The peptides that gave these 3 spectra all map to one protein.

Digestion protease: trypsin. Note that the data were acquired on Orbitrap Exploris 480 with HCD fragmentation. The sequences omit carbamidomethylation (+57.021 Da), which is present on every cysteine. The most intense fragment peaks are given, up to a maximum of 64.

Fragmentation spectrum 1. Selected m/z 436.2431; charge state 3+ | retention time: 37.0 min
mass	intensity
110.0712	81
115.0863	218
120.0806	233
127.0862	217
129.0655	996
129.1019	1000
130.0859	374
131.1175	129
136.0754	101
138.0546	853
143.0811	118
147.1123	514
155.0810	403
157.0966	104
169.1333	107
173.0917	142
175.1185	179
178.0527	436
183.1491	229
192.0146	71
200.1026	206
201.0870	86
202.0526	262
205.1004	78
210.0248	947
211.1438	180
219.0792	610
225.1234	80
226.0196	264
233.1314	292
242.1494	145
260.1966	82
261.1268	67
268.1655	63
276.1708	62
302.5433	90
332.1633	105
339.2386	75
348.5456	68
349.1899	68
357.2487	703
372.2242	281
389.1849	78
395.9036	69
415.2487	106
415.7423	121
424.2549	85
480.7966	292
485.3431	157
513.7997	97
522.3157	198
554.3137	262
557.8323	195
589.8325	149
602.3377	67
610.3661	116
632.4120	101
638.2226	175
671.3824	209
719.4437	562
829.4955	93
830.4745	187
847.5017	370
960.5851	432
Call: GAAM(+15.99)LQSFKPIK
Estimated confidence: confident
Runners-up: none
Ions assigned:
m/z 120.0806: F immonium
m/z 129.0655: b2
m/z 129.1019: y1-H2O
m/z 130.0859: y1-NH3
m/z 147.1123: y1
m/z 200.1026: b3
m/z 260.1966: y2
m/z 332.1633: AM(+15.99)L internal
m/z 339.2386: y3-H2O
m/z 357.2487: y3
m/z 389.1849: M(+15.99)LQ internal
m/z 415.2487: y7-H2O++
m/z 415.7423: y7-NH3++
m/z 424.2549: y7++
m/z 480.7966: y8++
m/z 485.3431: y4
m/z 522.3157: y9-CH4SO++
m/z 554.3137: y9++
m/z 557.8323: y10-CH4SO++
m/z 589.8325: y10++
m/z 632.4120: y5
m/z 719.4437: y6
m/z 829.4955: y7-H2O
m/z 830.4745: y7-NH3
m/z 847.5017: y7
m/z 960.5851: y8

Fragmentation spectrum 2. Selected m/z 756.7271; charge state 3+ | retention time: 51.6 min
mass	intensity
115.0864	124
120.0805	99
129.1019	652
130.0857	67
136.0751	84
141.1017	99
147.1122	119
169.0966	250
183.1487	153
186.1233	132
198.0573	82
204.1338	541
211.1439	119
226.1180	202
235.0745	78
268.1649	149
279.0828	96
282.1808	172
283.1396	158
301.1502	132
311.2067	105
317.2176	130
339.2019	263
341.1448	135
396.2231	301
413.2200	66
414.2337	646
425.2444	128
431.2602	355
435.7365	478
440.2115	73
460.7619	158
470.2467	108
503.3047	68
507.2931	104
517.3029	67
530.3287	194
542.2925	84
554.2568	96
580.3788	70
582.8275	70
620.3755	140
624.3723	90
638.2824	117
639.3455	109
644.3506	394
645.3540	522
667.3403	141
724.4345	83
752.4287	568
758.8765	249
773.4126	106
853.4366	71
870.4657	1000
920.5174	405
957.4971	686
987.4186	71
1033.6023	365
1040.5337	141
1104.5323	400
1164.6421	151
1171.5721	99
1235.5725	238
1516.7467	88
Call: GDKLPLGAPALMM(+15.99)SPQDVNIGK
Estimated confidence: confident
Runners-up: none
Ions assigned:
m/z 129.1019: y1-H2O
m/z 130.0857: y1-NH3
m/z 141.1017: AP-CO internal
m/z 147.1122: y1
m/z 169.0966: AP internal
m/z 183.1487: LP-CO internal
m/z 186.1233: y2-H2O
m/z 204.1338: y2
m/z 211.1439: LP internal
m/z 226.1180: PQ internal
m/z 235.0745: M(+15.99)S internal
m/z 268.1649: PLG internal
m/z 279.0828: MM(+15.99) internal
m/z 282.1808: PAL internal
m/z 283.1396: b3-H2O
m/z 301.1502: b3
m/z 317.2176: y3
m/z 339.2019: PLGA internal
m/z 341.1448: PQD internal
m/z 396.2231: b4-H2O
m/z 413.2200: PALM internal
m/z 414.2337: b4
m/z 425.2444: b9++
m/z 431.2602: y4
m/z 435.7365: y8++
m/z 440.2115: PQDV internal
m/z 460.7619: b10++
m/z 470.2467: y9-H2O++
m/z 507.2931: PLGAPA internal
m/z 517.3029: b11++
m/z 530.3287: y5
m/z 554.2568: PQDVN internal
m/z 582.8275: b12++
m/z 624.3723: b6
m/z 645.3540: y6
m/z 667.3403: PQDVNI internal
m/z 724.4345: a8
m/z 752.4287: b8
m/z 758.8765: y14++
m/z 773.4126: y7
m/z 853.4366: y8-NH3
m/z 870.4657: y8
m/z 920.5174: b10
m/z 957.4971: y9
m/z 1033.6023: b11
m/z 1040.5337: y10-CH4SO
m/z 1104.5323: y10
m/z 1164.6421: b12
m/z 1171.5721: y11-CH4SO
m/z 1235.5725: y11
m/z 1516.7467: y14

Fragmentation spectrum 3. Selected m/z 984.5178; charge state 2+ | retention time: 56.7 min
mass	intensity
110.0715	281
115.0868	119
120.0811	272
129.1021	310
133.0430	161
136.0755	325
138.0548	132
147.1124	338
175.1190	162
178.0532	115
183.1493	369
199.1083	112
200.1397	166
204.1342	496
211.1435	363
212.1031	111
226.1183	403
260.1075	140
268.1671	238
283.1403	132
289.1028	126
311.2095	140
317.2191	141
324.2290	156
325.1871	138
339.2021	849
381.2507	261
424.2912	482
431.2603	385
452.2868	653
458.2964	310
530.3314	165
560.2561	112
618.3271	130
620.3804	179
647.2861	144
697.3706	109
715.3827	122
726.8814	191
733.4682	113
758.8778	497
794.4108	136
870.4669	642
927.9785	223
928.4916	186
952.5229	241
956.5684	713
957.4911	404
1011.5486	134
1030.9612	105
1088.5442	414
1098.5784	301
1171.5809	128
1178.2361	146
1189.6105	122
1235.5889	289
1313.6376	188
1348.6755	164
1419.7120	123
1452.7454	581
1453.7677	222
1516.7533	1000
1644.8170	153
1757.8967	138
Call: LPLGAPALM(+15.99)MSPQDVNIGK
Estimated confidence: confident
Runners-up: none
Ions assigned:
m/z 129.1021: y1-H2O
m/z 147.1124: y1
m/z 183.1493: a2
m/z 204.1342: y2
m/z 211.1435: b2
m/z 226.1183: PQ internal
m/z 268.1671: PLG internal
m/z 317.2191: y3
m/z 324.2290: b3
m/z 339.2021: PLGA internal
m/z 381.2507: b4
m/z 424.2912: a5
m/z 431.2603: y4
m/z 452.2868: b5
m/z 530.3314: y5
m/z 560.2561: PALM(+15.99)M internal
m/z 620.3804: b7
m/z 647.2861: PALM(+15.99)MS internal
m/z 726.8814: y14-CH4SO++
m/z 733.4682: b8
m/z 758.8778: y14++
m/z 794.4108: y15++
m/z 870.4669: y8
m/z 927.9785: y18++
m/z 952.5229: precursor-CH4SO++
m/z 957.4911: y9
m/z 1011.5486: b10
m/z 1088.5442: y10
m/z 1098.5784: b11
m/z 1171.5809: y11-CH4SO
m/z 1235.5889: y11
m/z 1348.6755: y12
m/z 1419.7120: y13
m/z 1516.7533: y14
m/z 1644.8170: y16
m/z 1757.8967: y17

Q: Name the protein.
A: BnaCnng34690D protein (BnaCnng34690D, A0A078J7H4, Brassica napus).

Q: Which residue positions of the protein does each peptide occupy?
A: GAAMLQSFKPIK (35-46), GDKLPLGAPALMMSPQDVNIGK (162-183), LPLGAPALMMSPQDVNIGK (165-183).

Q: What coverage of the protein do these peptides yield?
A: 34 out of 246 residues (14%).